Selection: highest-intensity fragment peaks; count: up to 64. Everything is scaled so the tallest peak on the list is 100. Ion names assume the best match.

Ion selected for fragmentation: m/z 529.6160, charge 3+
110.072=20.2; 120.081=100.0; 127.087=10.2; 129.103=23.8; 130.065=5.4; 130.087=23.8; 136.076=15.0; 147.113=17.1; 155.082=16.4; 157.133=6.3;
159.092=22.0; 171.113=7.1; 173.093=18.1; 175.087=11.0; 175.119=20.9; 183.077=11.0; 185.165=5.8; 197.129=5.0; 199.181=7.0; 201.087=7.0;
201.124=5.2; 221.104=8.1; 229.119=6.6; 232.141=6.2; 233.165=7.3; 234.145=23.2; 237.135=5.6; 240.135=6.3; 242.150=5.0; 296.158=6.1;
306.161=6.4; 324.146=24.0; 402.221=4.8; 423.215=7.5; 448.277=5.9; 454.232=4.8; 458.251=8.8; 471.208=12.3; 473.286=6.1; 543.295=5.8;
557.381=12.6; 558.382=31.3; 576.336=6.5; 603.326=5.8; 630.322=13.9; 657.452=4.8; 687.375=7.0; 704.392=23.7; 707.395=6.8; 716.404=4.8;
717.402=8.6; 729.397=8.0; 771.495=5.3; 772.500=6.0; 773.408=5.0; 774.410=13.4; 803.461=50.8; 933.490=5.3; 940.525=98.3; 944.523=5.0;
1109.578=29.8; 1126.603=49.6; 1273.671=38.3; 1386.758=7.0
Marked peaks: 110.072 (imm(H)); 120.081 (imm(F)); 129.103 (y1-H2O); 130.087 (y1-NH3); 147.113 (y1); 159.092 (imm(W)); 173.093 (a2); 183.077 (b2-H2O); 201.087 (b2); 201.124 (int. LS); 234.145 (y2); 237.135 (int. HV); 296.158 (b3-H2O); 324.146 (int. WH); 423.215 (int. WHV); 448.277 (y4); 576.336 (y5); 704.392 (y6); 729.397 (y12^2); 803.461 (y7); 940.525 (y8); 1109.578 (y9-NH3); 1126.603 (y9); 1273.671 (y10); 1386.758 (y11)
Likeliest peptide: EALFWHVQQTLSK
Match confidence: 99%
Other candidates: none found
PTMs: none; Chemical formula: C74H111N19O20; Calculated monoisotopic mass: 1585.8253 Da; Precursor error: +0.6 ppm; Bonds covered: 11 of 12; Observed mass: 1585.826 Da; Order not fixed by the main ion series: T10-L11

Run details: Source species: Enterobacter cloacae. Sample details: strain: ATCC 23355; material: cell lysate; extract: streptavidin enrichment of click-labelled proteins. The protease here was trypsin. Instrument | Q Exactive Plus. The peak lists were processed by MaxQuant, which moves fragments of known charge to their 1+ m/z.